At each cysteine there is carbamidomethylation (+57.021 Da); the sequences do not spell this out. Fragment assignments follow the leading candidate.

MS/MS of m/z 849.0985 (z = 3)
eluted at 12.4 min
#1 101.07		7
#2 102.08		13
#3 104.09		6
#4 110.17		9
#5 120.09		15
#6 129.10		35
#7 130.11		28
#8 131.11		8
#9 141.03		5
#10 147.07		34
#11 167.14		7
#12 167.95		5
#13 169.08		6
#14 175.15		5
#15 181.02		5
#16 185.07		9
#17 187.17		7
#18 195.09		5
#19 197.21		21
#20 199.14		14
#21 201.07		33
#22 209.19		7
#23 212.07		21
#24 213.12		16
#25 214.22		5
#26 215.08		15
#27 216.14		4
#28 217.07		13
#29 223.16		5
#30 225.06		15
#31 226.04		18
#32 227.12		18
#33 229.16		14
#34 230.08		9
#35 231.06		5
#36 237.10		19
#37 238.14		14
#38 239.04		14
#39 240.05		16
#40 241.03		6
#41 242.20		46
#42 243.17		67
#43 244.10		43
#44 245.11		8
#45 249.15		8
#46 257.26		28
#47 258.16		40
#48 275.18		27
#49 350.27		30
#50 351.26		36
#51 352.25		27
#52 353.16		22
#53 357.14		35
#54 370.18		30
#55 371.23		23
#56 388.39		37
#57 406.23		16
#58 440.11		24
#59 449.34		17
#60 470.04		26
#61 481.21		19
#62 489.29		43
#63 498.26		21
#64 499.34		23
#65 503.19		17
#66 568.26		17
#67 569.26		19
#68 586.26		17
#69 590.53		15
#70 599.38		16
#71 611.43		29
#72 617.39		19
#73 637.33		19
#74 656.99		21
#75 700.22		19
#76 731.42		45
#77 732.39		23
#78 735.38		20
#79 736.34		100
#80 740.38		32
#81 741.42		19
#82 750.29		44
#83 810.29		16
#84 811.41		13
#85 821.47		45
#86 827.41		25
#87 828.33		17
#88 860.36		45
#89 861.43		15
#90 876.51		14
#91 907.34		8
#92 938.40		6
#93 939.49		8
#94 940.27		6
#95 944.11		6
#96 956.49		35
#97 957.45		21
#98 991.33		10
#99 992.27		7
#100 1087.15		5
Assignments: 147.07 (y1+ +K); 275.18 (y2+ +Q); 388.39 (y3+ +L); 489.29 (y4+ +T); 617.39 (y5+ +Q); 731.42 (y6+ +N); 860.36 (y7+ +E); 991.33 (y8+ +M); 242.20 (b2+ +KI); 498.26 (b4+ +QQ); 611.43 (b5+ +L); 740.38 (b6+ +E); 827.41 (b7+ +S); 956.49 (b8+ +E); 656.99 (b11++ +LQD); 129.10 (y1-H2O+); 258.16 (y2-NH3+); 938.40 (b8-H2O+); 939.49 (b8-NH3+); 101.07 (a1+); 370.18 (b3+ or y3-H2O+); 599.38 (b10++ or y5-H2O+); 104.09 (immonium M); 732.39 (y6+ 13C); 741.42 (b6+ 13C); 828.33 (b7+ 13C); 861.43 (y7+ 13C); 957.45 (b8+ 13C); 992.27 (y8+ 13C)
Candidates, best first: {"KIQQLESELQDLEMENQTLQK": "99%"}
PTMs: none
Error: -0.2 ppm
Matched intensity: 36%
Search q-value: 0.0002
Measured neutral mass: 2544.274 Da
Stretches of unproven order: K1-I2, L9-D11, L12-E13

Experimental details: enzyme=trypsin. Instrument = Orbitrap Fusion Lumos. Expect fragment mass errors of up to 0.5 m/z.